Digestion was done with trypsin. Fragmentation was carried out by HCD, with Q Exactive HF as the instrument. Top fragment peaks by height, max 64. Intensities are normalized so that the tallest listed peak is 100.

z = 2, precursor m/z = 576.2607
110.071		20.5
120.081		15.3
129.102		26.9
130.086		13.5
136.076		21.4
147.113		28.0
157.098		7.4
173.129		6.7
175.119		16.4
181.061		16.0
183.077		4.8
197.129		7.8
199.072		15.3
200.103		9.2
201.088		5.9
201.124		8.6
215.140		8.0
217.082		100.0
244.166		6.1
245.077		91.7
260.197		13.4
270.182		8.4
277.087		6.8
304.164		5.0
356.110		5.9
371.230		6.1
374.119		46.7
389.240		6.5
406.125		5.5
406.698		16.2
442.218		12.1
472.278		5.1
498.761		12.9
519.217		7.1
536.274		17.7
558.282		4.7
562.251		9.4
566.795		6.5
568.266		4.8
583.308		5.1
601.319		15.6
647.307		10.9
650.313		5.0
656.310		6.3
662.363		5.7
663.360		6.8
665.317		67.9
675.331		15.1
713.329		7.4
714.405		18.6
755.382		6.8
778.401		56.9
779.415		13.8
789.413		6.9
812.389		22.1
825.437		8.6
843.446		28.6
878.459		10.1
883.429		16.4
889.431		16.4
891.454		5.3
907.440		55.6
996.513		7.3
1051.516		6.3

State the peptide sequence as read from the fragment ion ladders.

For precursor m/z 576.2607 and charge 2+: neutral mass 1150.507 Da.

Here is the y series, read from the C-terminus and starting from water plus a proton (19.018):
y1 147.113: +128.095 = K
y2 260.197: +113.084 = L/I
y3 389.240: +129.043 = E
y4 536.274: +147.034 = M(+15.99)
y5 665.317: +129.043 = E
y6 778.401: +113.084 = L/I
y7 907.440: +129.039 = E
Difference between MH+ and the last y ion: 244.07 = a gap that may be D + E, or M(+15.99) + P (this step gives no order)

The b ions, taken from the N-terminus, build up from a proton (1.007):
b2 245.077: +244.070 = a gap that may be D + E, or M(+15.99) + P (this step gives no order)
b3 374.119: +129.042 = E

Reading, N- to C-terminus: (244.070 Da)ELEM(ox)ELK (unresolved stretches are given as masses). L stands for leucine or isoleucine, which have the same mass.

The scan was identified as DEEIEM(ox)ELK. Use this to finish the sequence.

DE weighs 244.070, for the gap of 244.070.
Its calculated mass is 1150.506 Da, and the precursor gives 1150.507.

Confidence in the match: confident
Fragment assignments:
ion	m/z
y1-H2O+	129.102
y1-NH3+	130.086
y1+	147.113
a2+	217.082
b2+	245.077
y2+	260.197
EM(ox) internal	277.087
b3-H2O+	356.110
y3-H2O+	371.230
b3+	374.119
y3+	389.240
EM(ox)E internal	406.125
y4-CH4SO+	472.278
y4+	536.274
y5-CH4SO+	601.319
y5-H2O+	647.307
y5+	665.317
y6-CH4SO+	714.405
y6+	778.401
y7-CH4SO+	843.446
y7-H2O+	889.431
y7+	907.440